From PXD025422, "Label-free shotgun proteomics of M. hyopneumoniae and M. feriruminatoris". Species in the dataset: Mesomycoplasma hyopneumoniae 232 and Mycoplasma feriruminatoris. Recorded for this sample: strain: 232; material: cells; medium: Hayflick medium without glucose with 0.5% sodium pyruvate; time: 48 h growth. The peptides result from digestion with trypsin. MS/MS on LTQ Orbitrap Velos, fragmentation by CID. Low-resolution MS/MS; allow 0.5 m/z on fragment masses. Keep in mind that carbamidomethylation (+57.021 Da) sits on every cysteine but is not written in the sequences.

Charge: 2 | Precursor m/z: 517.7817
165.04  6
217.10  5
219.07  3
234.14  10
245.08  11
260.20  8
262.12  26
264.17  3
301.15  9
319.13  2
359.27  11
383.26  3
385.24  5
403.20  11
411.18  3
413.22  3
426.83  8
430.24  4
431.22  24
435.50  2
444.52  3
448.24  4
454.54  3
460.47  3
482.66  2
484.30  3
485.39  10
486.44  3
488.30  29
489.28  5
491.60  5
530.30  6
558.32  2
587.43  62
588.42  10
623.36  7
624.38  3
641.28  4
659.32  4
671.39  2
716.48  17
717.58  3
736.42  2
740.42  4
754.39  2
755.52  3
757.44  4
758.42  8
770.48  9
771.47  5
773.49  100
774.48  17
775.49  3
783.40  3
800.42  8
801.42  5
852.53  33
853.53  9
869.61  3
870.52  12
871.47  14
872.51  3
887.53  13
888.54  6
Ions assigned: 234.14 -> a2; 245.08 -> b2-NH3; 260.20 -> y2; 262.12 -> b2; 301.15 -> b3-H2O; 319.13 -> b3; 359.27 -> y3; 430.24 -> b4-H2O; 431.22 -> b4-NH3; 448.24 -> b4; 488.30 -> y4; 489.28 -> y4 13C; 530.30 -> b5-NH3; 587.43 -> y5; 588.42 -> y5 13C; 659.32 -> b6-NH3; 716.48 -> y6; 717.58 -> y6 13C; 755.52 -> y7-H2O; 757.44 -> b7-H2O; 758.42 -> b7-NH3; 773.49 -> y7; 774.48 -> y7 13C; 870.52 -> y8-NH3 or b8-H2O; 871.47 -> b8-NH3; 872.51 -> b8-NH3 13C; 887.53 -> y8
Candidates, best first: {"FNGEVEVLK": 0.99}
Calculated monoisotopic mass: 1033.5444 Da | Share of listed intensity explained: 68% | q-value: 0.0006 | Species: Mesomycoplasma hyopneumoniae | Observed mass: 1033.549 Da | Stretches of unproven order: L8-K9